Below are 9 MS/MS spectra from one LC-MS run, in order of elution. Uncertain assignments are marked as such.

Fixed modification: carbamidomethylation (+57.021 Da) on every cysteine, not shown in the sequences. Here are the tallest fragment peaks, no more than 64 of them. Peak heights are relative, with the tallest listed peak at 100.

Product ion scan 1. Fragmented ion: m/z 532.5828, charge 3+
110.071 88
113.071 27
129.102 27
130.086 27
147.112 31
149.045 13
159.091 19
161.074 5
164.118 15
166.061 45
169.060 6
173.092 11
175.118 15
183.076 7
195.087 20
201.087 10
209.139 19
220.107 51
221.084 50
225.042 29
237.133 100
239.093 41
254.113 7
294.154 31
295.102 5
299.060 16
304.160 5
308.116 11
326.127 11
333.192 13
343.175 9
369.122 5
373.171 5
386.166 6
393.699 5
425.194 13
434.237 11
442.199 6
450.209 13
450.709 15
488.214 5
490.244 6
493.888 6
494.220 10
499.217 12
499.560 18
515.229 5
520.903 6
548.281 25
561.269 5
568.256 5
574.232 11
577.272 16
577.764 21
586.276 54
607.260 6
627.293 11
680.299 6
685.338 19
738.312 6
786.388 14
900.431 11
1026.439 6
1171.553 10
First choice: VHGMP[+15.9949]SANTHNTWK (confidence 0.50); alternatively VHGM[+15.9949]PSANTHNTWK (confidence 0.45)
Too few site-determining ions to place the modification firmly.
What each peak is under the best match:
imm H 110.071
y1-H2O 129.102
y1-NH3 130.086
y1 147.112
imm W 159.091
P[+15.9949]S-CO internal 173.092
P[+15.9949]S-H2O internal 183.076
HG internal 195.087
P[+15.9949]S internal 201.087
a2 209.139
b2 237.133
b3 294.154
HGM internal 326.127
y2 333.192
y5^2 343.175
P[+15.9949]SAN internal 386.166
y6^2 393.699
b4 425.194
y3 434.237
y7-NH3^2 442.199
y13^3 499.560
y4 548.281
y10-H2O^2 577.272
y10-NH3^2 577.764
y10^2 586.276
b6-H2O 607.260
y12^2 680.299
y5 685.338
y6 786.388
y7 900.431
y10 1171.553

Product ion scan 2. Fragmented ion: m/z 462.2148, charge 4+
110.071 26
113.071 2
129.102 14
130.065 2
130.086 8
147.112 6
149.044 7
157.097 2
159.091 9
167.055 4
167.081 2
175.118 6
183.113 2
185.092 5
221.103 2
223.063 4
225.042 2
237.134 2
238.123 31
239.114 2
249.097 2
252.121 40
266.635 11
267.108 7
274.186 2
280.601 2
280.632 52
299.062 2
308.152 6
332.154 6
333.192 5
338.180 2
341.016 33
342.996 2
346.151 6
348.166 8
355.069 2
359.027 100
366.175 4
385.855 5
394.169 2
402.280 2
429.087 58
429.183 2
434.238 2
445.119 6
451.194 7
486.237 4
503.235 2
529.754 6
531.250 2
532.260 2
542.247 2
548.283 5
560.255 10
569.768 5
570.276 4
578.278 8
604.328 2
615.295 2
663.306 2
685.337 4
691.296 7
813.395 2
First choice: HEVHGMPSANTHNTWK (confidence 0.99)
What each peak is:
imm H 110.071
y1-H2O 129.102
y1-NH3 130.086
y1 147.112
PS-CO internal 157.097
imm W 159.091
PS-H2O internal 167.081
PS internal 185.092
VH internal 237.134
a2 239.114
b2-H2O 249.097
b4^2 252.121
b2 267.108
b5^2 280.632
y2 333.192
a3 338.180
b6^2 346.151
b3-H2O 348.166
b3 366.175
y10^3 385.855
y3 434.238
y8^2 486.237
b4 503.235
y9^2 529.754
y4-NH3 531.250
a5 532.260
b5-H2O 542.247
y4 548.283
b5 560.255
y10-NH3^2 569.768
y10^2 578.278
y12-H2O^2 663.306
y5 685.337
b6 691.296

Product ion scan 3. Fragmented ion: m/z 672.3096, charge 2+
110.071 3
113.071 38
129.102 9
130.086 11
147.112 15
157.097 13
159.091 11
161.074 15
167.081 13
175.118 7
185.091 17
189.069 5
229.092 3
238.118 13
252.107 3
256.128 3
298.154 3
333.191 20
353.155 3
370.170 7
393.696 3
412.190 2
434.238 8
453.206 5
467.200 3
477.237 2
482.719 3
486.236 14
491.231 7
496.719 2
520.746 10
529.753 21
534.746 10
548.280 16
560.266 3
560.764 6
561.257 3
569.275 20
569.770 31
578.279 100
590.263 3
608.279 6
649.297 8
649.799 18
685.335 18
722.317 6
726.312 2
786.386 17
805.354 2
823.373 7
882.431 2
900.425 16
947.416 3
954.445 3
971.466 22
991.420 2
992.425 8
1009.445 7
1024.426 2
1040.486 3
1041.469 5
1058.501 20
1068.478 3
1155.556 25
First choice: GMPSANTHNTWK (confidence 0.99)
What each peak is:
imm H 110.071
y1-H2O 129.102
y1-NH3 130.086
y1 147.112
PS-CO internal 157.097
imm W 159.091
a2 161.074
PS-H2O internal 167.081
PS internal 185.091
b2 189.069
PSA-H2O internal 238.118
HN internal 252.107
PSA internal 256.128
y2 333.191
NTH internal 353.155
PSAN internal 370.170
y6^2 393.696
y3 434.238
NTHN internal 467.200
y8-H2O^2 477.237
y8^2 486.236
y9-H2O^2 520.746
y9^2 529.753
y4 548.280
y10-H2O^2 569.275
y10-NH3^2 569.770
y10^2 578.279
PSANTH internal 608.279
y5 685.335
y6 786.386
y7 900.425
y8-NH3 954.445
y8 971.466
y9-H2O 1040.486
y9-NH3 1041.469
y9 1058.501
y10 1155.556

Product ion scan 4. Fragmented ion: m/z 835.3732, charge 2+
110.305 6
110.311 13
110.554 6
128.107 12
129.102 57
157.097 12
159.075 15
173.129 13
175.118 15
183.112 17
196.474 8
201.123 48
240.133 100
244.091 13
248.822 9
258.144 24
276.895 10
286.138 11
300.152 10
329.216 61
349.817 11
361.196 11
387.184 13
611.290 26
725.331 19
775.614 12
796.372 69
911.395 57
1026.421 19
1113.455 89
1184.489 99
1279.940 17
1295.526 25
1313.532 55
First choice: VTGVEASDDANSYWR (confidence 0.99)
What each peak is:
GV-CO internal 129.102
GV internal 157.097
TG internal 159.075
a2 173.129
y1 175.118
b2-H2O 183.112
b2 201.123
b3-H2O 240.133
b3 258.144
GVE internal 286.138
VEA internal 300.152
y2 361.196
TGVE internal 387.184
y4 611.290
y5 725.331
y6 796.372
y7 911.395
y8 1026.421
y9 1113.455
y10 1184.489
y11-H2O 1295.526
y11 1313.532

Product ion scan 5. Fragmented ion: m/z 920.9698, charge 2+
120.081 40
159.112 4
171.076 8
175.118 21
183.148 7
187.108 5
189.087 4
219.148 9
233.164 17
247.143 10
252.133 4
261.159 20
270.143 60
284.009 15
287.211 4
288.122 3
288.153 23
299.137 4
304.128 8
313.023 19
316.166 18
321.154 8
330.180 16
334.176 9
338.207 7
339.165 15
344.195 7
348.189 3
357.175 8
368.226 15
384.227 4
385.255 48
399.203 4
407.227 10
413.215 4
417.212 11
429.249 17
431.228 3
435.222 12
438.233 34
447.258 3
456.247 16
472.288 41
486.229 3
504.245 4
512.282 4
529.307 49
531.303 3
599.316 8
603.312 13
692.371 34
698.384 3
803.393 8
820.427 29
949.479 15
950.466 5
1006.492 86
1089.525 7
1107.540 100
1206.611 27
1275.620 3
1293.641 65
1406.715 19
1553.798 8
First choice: TSVFLSVTGEQYGSPIR (confidence 0.99)
What each peak is:
imm F 120.081
SV-CO internal 159.112
b2-H2O 171.076
y1 175.118
SV internal 187.108
b2 189.087
VF-CO internal 219.148
FL-CO internal 233.164
VF internal 247.143
FL internal 261.159
b3-H2O 270.143
b3 288.153
SVF-H2O internal 316.166
FLS-H2O internal 330.180
SVF internal 334.176
FLS internal 348.189
y3-NH3 368.226
y3 385.255
a4 407.227
b4-H2O 417.212
b4 435.222
SVFL internal 447.258
y4 472.288
y5-NH3 512.282
y5 529.307
y6 692.371
y7 820.427
y8 949.479
y9 1006.492
y10-H2O 1089.525
y10 1107.540
y11 1206.611
y12-H2O 1275.620
y12 1293.641
y13 1406.715
y14 1553.798

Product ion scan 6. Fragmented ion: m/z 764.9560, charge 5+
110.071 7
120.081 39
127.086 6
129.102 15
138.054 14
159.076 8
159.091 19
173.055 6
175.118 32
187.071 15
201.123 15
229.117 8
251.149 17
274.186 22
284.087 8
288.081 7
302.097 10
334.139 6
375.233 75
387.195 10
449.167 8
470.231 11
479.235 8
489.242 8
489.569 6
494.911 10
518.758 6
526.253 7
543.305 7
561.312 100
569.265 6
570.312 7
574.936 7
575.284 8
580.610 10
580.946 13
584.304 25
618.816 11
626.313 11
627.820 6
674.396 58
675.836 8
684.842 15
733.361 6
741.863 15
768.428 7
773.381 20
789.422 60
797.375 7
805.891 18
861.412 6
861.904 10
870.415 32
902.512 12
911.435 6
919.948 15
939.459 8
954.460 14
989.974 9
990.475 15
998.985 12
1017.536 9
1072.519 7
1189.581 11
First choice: LHTHHFPSPLSNNQEVSAFGEDGEGDDLDLWTVR via the M+1 peak (confidence 0.90)
What each peak is:
imm H 110.071
imm F 120.081
SA internal 159.076
imm W 159.091
DG internal 173.055
y1 175.118
GE internal 187.071
LS internal 201.123
EV internal 229.117
b2 251.149
y2 274.186
GED-H2O internal 284.087
GDD internal 288.081
GED internal 302.097
FGE internal 334.139
y3 375.233
b6^2 387.195
FGED internal 449.167
b8-H2O^2 470.231
b8^2 479.235
b13^3 494.911
b9-H2O^2 518.758
y4-H2O 543.305
y4 561.312
b15^3 580.610
b15^3 M+1 580.946
b10^2 584.304
b11-H2O^2 618.816
b5 626.313
b11^2 627.820
y5 674.396
b12-H2O^2 675.836
b12^2 684.842
b13^2 741.863
b6 773.381
y6 789.422
b14-NH3^2 797.375
b14^2 805.891
b15-H2O^2 861.412
b15-NH3^2 861.904
b15^2 870.415
y7 902.512
b16-NH3^2 911.435
b16^2 919.948
b8-H2O 939.459
b17-H2O^2 954.460
b18-H2O^2 989.974
b18-NH3^2 990.475
b18^2 998.985
y8 1017.536
b19^2 1072.519
y10 1189.581

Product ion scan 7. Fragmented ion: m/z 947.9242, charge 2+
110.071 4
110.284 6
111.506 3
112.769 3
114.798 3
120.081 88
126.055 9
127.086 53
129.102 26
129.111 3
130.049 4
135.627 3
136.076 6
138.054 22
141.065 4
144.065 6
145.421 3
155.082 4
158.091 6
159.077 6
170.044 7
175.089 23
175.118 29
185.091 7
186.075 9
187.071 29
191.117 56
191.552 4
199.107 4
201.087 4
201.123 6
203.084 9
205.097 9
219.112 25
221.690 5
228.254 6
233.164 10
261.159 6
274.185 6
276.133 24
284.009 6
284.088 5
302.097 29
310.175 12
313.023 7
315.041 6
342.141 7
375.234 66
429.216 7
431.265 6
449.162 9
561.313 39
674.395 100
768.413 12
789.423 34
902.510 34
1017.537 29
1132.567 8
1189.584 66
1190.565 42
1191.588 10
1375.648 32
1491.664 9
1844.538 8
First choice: AFGEDGEGDDLDLWTVR (confidence 0.99)
What each peak is:
imm F 120.081
y1-NH3 158.091
GE-CO internal 159.077
y1 175.118
GE internal 187.071
a2 191.117
TV internal 201.123
FG internal 205.097
b2 219.112
y2 274.185
b3 276.133
GED-H2O internal 284.088
GED internal 302.097
y3 375.234
FGED internal 449.162
y4 561.313
y5 674.395
y6 789.423
y7 902.510
y8 1017.537
y9 1132.567
y10 1189.584
y12 1375.648

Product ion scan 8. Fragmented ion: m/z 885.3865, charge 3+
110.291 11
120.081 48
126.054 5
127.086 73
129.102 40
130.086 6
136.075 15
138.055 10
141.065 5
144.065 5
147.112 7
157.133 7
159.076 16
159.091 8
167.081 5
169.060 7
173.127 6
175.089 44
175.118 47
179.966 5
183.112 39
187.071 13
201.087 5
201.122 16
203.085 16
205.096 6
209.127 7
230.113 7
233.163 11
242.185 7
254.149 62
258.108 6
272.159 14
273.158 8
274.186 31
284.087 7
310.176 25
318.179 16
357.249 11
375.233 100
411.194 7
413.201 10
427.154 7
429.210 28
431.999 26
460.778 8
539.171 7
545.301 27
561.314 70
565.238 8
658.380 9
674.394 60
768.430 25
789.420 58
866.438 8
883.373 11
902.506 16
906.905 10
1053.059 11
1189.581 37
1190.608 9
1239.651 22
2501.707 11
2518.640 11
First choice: SN[+0.9840]NQEVSAFGEDGEGDDLDLWTVR (confidence 0.35); alternatively SNN[+0.9840]QEVSAFGEDGEGDDLDLWTVR (confidence 0.25); alternatively SNNQ[+0.9840]EVSAFGEDGEGDDLDLWTVR (confidence 0.20); alternatively anything else (confidence 0.20)
Too few site-determining ions to place the modification firmly.
What each peak is under the best match:
imm F 120.081
imm W 159.091
y1 175.118
y2 274.186
y3 375.233
b4-H2O 427.154
y4 561.314
y5 674.394
y6 789.420
y7 902.506
y10 1189.581

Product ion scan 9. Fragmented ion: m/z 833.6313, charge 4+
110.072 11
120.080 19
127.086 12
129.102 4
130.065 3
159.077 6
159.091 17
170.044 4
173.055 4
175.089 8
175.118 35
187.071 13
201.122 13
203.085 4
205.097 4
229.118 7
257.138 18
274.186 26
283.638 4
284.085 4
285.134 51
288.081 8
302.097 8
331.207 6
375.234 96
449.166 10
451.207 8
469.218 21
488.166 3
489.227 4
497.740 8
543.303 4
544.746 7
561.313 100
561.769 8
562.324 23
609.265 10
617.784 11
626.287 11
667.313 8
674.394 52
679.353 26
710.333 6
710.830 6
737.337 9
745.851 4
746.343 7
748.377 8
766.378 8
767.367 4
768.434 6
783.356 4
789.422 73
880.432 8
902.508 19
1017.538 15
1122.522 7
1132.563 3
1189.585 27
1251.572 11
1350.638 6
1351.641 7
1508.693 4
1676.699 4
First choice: HFPSPLSNNQEVSAFGEDGEGDDLDLWTVR (confidence 0.99)
What each peak is:
imm H 110.072
imm F 120.080
SA internal 159.077
imm W 159.091
DG internal 173.055
y1 175.118
GE internal 187.071
LS internal 201.122
FG internal 205.097
EV internal 229.118
a2 257.138
y2 274.186
b5^2 283.638
GED-H2O internal 284.085
b2 285.134
GDD internal 288.081
GED internal 302.097
y3 375.234
FGED internal 449.166
b4-H2O 451.207
b4 469.218
b9-NH3^2 489.227
b9^2 497.740
y4-H2O 543.303
y4 561.313
b10^2 561.769
b11-NH3^2 617.784
b11^2 626.287
b12-NH3^2 667.313
y5 674.394
b6 679.353
b13-H2O^2 710.333
b13-NH3^2 710.830
b14-NH3^2 746.343
b7-H2O 748.377
b7 766.378
y6 789.422
b8 880.432
y7 902.508
y8 1017.538
b10 1122.522
y9 1132.563
y10 1189.585
b11 1251.572
b12 1350.638
b12 M+1 1351.641
b14 1508.693

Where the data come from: Sample species: Homo sapiens. Tandem mass spectra were obtained by HCD.